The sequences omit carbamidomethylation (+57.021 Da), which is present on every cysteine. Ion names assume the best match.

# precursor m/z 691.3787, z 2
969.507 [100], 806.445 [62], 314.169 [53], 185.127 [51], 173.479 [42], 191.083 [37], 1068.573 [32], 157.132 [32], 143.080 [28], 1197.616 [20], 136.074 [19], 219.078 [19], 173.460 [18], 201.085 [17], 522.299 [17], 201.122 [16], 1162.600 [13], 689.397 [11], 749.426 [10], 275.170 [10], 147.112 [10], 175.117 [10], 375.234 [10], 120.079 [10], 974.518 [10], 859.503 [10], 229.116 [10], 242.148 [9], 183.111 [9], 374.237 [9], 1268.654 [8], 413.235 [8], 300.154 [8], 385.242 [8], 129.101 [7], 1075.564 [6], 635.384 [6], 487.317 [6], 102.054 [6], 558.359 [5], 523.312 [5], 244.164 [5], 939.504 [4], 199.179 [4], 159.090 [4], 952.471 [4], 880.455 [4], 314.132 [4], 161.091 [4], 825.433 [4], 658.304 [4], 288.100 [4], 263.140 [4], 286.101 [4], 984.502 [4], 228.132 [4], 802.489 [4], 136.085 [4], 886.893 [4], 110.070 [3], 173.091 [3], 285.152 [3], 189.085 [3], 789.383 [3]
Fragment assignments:
mz,ion
969.507,y8
806.445,y7
314.169,b3
185.127,b2
1068.573,y9
157.132,a2
1197.616,y10
136.074,imm(Y)
201.085,internal AE
522.299,y4
201.122,internal SL
749.426,y6
175.117,y1
375.234,y3
120.079,imm(F)
229.116,internal EV
183.111,internal SL-H2O
1268.654,y11
413.235,b4
300.154,internal AEV
385.242,a4
635.384,y5
102.054,imm(E)
228.132,internal NI
173.091,internal AE-CO
285.152,internal GNI
Best candidate: LAEVYGNIFSLR - 99%
Chemical formula: C64H100N16O18 | Error: +2.0 ppm | Intensity explained: 62% | Bond coverage: 10 of 11 | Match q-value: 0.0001 | Source protein: Cytochrome P450 2J2-like protein (ROHU_022302, A0A498MRP4) | Taxon: Labeo rohita | Observed mass: 1380.743 Da | Order not fixed by the main ion series: S10-L11
Probable second peptide in the scan: SMSTDGLMALVGAK/2 at m/z 690.85, with y1 147.112, b2 219.078, y3 275.170, y4 374.237, y5 487.317, y6 558.359, y7 689.397, y9 859.503, y12 1162.600

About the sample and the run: The specimen is from Labeo rohita. Recorded for this sample: material: intestine tissue; treatment: vehicle (PBS injection); time: 48 hours post infection. The peptides result from digestion with trypsin. The fragmentation method was HCD, and the measurements were made on Orbitrap Fusion.